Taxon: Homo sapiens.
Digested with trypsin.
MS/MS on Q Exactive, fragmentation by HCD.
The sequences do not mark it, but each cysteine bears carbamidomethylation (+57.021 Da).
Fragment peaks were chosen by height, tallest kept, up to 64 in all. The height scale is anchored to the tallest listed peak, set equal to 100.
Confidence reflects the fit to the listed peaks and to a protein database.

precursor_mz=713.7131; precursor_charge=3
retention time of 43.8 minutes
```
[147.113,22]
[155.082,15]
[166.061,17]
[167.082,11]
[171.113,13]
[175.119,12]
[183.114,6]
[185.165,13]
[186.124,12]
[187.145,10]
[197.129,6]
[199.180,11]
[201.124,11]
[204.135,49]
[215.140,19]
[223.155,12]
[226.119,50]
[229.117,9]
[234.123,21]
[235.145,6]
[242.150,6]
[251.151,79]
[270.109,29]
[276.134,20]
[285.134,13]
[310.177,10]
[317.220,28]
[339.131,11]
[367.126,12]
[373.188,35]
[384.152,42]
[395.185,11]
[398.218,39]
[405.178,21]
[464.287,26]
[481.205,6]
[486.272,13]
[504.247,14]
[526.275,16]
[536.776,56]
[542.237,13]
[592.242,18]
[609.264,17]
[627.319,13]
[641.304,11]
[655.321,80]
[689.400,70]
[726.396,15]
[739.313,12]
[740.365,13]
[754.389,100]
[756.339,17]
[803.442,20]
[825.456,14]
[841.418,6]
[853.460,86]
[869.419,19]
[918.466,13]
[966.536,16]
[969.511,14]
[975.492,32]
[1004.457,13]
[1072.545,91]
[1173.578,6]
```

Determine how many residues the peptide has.
It contains 19 residues.

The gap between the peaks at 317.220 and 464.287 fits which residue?
The two peaks differ by 147.067; this matches phenylalanine (F), residue mass 147.068.

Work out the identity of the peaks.
147.113: y(1) +K, 204.135: y(2) +G, 317.220: y(3) +L, 464.287: y(4) +F, 689.400: y(6) +PQ, 803.442: y(7) +N, 918.466: y(8) +D, 975.492: y(9) +G, 1072.545: y(10) +P, 536.776: y(10)²⁺, 251.151: b(2) +LH, 398.218: b(3) +F, 526.275: b(4) +Q, 655.321: b(5) +E, 754.389: b(6) +V, 853.460: b(7) +V, 966.536: b(8) +L, 186.124: y(2)-H2O, 223.155: a(2), 726.396: a(6), 155.082: int PG, 171.113: int LG, 187.145: int LT-CO, 197.129: int LT-H2O, 201.124: int EV-CO, 215.140: int LT, 226.119: int PQ, 229.117: int EV, 270.109: int PGD, 276.134: int FQ, 285.134: int HF, 373.188: int PQF, 384.152: int PGDN, 405.178: int FQE, 481.205: int PGDNP, 486.272: int PQFL, 504.247: int FQEV, 542.237: int HFQE, 609.264: int PGDNPQ

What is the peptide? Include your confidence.
* LHFQEVVLTPGDNPQFLGK [0.99]

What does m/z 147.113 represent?
Ion y(1) is the peak at m/z 147.113: the last residue (K), charge 1+.

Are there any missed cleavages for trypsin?
Zero.

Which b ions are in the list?
b2, b3, b4, b5, b6, b7 and b8.

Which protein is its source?
TATA box-binding protein-associated factor RNA polymerase I subunit C (TAF1C, Q15572), residues 240 to 258.